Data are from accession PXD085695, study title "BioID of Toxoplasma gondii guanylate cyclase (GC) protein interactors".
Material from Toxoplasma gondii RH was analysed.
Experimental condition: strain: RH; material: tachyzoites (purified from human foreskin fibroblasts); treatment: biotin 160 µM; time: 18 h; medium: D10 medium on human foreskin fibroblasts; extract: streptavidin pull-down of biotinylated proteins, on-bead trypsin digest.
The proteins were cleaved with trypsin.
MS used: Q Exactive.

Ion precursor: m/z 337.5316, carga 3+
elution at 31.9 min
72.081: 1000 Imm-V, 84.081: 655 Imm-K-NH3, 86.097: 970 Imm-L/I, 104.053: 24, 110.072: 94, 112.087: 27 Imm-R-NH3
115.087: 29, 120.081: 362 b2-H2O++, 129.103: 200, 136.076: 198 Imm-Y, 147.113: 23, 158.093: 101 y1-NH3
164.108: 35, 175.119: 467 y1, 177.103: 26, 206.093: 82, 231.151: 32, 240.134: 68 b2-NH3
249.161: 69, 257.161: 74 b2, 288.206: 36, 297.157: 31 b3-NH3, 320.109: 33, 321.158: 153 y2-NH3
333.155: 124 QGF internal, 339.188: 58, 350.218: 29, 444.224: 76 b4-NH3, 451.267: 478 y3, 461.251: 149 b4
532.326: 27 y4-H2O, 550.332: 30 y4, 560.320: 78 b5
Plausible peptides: {"KQGFVIYR": "99%"}
Modifications: none
Explained intensity: 87%
Backbone bonds with an ion: 4 of 7
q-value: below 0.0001
Protein's organism: Toxoplasma gondii
Observed mass: 1009.573 Da